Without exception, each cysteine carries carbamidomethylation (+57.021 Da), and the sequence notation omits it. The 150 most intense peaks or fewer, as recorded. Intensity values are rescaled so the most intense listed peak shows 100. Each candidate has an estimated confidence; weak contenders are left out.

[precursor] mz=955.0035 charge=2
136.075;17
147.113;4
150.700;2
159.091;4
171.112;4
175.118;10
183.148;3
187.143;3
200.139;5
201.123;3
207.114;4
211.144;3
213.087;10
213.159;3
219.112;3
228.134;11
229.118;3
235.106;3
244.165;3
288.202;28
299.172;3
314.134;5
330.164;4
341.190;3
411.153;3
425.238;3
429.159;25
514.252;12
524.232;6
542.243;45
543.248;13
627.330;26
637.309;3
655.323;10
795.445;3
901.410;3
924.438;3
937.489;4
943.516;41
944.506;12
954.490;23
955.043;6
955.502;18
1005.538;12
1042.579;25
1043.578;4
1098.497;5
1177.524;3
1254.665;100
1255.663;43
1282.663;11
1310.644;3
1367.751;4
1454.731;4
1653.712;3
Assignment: LPDTDIPDVPGVTSVDLR
Assignment confidence: fairly high
Modifications: none; Molecular formula: C83H137N21O30; Calculated monoisotopic mass: 1907.9840 Da; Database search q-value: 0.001; Measured neutral mass: 1907.992 Da; Order not fixed by the main ion series: L1-P2, D3-D5, P7-D8, P10-D16
Assignments: 175.118 [y_1] | 183.148 [a_2] | 201.123 [internal VT] | 211.144 [b_2] | 213.087 [internal PD] | 229.118 [internal DI] | 288.202 [y_2] | 314.134 [internal PDT] | 330.164 [internal TDI] | 425.238 [internal IPDV] | 429.159 [internal PDTD] | 514.252 [a_5] | 524.232 [b_5-18] | 542.243 [b_5] | 543.248 [b_5 isotope] | 627.330 [a_6] | 655.323 [b_6] | 943.516 [y_9] | 1042.579 [y_10] | 1043.578 [y_10 isotope] | 1254.665 [y_12] | 1255.663 [y_12 isotope] | 1367.751 [y_13]

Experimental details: Proteins were subjected to digestion with trypsin. Instrument | Q Exactive HF.